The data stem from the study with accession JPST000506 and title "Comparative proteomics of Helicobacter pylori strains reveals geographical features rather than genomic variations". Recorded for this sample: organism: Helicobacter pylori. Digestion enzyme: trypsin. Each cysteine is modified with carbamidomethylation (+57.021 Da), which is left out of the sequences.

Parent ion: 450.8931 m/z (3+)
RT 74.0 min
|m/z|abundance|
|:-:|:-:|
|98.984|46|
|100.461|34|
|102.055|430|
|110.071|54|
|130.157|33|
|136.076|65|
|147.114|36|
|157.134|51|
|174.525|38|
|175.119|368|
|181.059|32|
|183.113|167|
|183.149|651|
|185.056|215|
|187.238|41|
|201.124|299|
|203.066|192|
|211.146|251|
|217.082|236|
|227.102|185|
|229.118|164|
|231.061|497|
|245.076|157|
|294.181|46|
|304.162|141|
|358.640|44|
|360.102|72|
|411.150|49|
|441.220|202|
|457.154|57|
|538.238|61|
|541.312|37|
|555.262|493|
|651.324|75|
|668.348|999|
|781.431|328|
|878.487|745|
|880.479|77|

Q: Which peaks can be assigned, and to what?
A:
175.119: y1
304.162: y2
441.220: y3
555.262: y4
668.348: y5
781.431: y6
878.487: y7
229.118: b2
538.238: y4-NH3
651.324: y5-NH3
201.124: a2
183.149: int PI-CO
203.066: int DD-CO
211.146: int PI
217.082: int DE-CO
227.102: int EP
231.061: int DD
245.076: int DE
360.102: int DDE
457.154: int DDEP
102.055: imm. E
110.071: imm. H

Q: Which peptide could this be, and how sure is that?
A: IDDEPILNHER - 99%

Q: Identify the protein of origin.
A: Pyruvate flavodoxin oxidoreductase subunit gamma (porG, A0A1Q4N5G2, Helicobacter pylori), residues 53 to 63; the same sequence is also encoded elsewhere (other genes: 1).

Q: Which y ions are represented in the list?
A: y1, y2, y3, y4, y5, y6 and y7.

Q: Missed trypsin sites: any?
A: Missed sites: 0.